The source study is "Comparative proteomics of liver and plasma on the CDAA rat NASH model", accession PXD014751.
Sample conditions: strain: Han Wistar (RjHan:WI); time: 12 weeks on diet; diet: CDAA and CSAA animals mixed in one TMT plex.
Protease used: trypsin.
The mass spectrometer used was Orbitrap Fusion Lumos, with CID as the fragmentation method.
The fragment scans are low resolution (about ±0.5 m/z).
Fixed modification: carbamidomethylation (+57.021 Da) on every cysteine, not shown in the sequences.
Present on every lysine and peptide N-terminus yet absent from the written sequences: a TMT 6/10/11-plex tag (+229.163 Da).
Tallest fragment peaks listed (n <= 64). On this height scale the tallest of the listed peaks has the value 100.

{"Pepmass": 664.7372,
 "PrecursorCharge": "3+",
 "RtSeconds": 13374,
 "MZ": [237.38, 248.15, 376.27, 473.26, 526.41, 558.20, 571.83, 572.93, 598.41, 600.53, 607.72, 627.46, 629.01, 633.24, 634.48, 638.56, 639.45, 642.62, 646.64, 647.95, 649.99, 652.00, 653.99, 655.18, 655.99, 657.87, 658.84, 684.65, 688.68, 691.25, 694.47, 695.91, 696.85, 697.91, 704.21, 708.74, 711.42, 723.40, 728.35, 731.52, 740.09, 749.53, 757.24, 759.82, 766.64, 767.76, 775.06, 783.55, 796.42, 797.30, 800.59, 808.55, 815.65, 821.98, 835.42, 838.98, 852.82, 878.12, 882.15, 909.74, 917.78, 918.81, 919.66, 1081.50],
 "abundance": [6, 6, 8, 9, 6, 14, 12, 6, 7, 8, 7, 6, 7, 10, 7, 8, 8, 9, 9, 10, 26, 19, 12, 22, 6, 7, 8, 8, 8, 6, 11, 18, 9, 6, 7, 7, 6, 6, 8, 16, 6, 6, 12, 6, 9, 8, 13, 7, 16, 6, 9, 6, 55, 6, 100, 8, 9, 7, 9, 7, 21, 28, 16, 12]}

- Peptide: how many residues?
  13 residues.

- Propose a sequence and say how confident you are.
  TAEYKAWLLGLLR
Reliability: 0.99

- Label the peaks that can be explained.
  684.65 → y6+
649.99 → y9++
731.52 → y10++
694.47 → b4+
526.41 → b5++
655.18 → b7++
711.42 → b8++
852.82 → b11++
909.74 → b12++
796.42 → b10++ or y11++

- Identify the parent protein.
  Glycine N-methyltransferase (Gnmt, P13255), residues 42 to 54.

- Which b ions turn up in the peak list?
  b4, b5, b7, b8, b11 and b12.

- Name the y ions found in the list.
  y6, y9 and y10.